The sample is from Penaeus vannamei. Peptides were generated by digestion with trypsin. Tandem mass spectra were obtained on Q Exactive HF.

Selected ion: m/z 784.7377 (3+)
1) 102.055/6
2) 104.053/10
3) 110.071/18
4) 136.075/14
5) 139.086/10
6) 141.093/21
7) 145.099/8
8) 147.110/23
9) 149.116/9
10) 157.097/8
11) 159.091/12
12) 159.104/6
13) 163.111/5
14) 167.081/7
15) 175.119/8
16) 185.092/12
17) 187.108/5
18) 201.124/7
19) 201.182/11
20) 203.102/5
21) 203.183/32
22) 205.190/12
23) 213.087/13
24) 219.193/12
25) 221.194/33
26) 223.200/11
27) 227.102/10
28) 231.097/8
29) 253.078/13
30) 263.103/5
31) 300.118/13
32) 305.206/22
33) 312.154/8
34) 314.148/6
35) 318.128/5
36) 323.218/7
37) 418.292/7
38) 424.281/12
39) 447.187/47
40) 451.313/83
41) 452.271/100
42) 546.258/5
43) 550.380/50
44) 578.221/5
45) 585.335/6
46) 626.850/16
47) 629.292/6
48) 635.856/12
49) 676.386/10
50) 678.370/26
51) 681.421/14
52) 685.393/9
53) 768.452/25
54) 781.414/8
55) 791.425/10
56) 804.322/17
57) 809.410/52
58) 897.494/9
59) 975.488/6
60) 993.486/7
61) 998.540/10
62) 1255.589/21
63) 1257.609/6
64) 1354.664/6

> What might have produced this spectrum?
[iTRAQ8plex]-FPEMPSFDVTESMVK[iTRAQ8plex]
ID confidence: 99%
Other contenders: none

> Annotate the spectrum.
451.313 = y1; 550.380 = y2; 681.421 = y3; 768.452 = y4; 897.494 = y5; 998.540 = y6; 678.370 = b3; 809.410 = b4; 993.486 = b6; 1255.589 = b8; 1354.664 = b9; 975.488 = b6-H2O; 424.281 = a1; 781.414 = a4; 300.118 = TES-H2O internal; 318.128 = TES internal; 447.187 = PSFD internal; 102.055 = Imm-E; 104.053 = Imm-M

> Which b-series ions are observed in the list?
b3, b4, b6, b8 and b9.

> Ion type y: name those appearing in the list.
y1, y2, y3, y4, y5 and y6.

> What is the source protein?
Angiotensin-converting enzyme (C7M84_002895, A0A3R7PPB7), residues 250 to 264.